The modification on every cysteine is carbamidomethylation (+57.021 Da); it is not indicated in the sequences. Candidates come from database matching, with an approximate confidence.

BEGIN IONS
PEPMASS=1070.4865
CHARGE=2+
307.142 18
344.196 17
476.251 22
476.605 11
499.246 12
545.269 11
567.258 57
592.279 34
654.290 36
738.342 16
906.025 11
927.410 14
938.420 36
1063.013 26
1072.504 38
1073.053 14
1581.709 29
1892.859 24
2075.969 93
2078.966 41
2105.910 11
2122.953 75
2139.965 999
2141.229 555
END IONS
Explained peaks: y2 +CK (307.142) | y4 +PY (567.258) | y5 +S (654.290) | y7 +FH (938.420) | b4 (476.251) | b6 +DF (738.342) | b3-H2O (344.196) | prec (2139.965)
Peptide call: FTLNDFGFM[Oxidation]IFHSPYCK - 0.90
Formula: C101H138N22O26S2
Mass error: -0.4 ppm
Explained intensity: 55%
Cleavages seen: 6 of 16
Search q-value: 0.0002
Taxon: Mus musculus
Precursor neutral mass: 2138.958 Da
Specificity: one end was not made by the enzyme
Order not fixed by the main ion series: F1-N4, D5-F6, G7-I10, F11-H12, P14-Y15, C16-K17

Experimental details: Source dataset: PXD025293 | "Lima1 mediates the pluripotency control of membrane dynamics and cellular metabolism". Sample from Mus musculus. The study examines the role of Lima1 in mouse embryos and pluripotent stem cells, including its control by the naive pluripotency circuit and its function in membrane blebbing and mitochondrial energetics. This proteomics dataset identifies potential Lima1 interactors by proximity-dependent biotinylation followed by enrichment of biotinylated peptides. Sample conditions: treatment: proximity-dependent biotinylation of Lima1 interactors; extract: anti-biotin antibody enrichment of biotinylated peptides. Cleaved with trypsin. What were the spectra measured on? timsTOF Pro. Note that fragments of known charge are reported as if singly charged.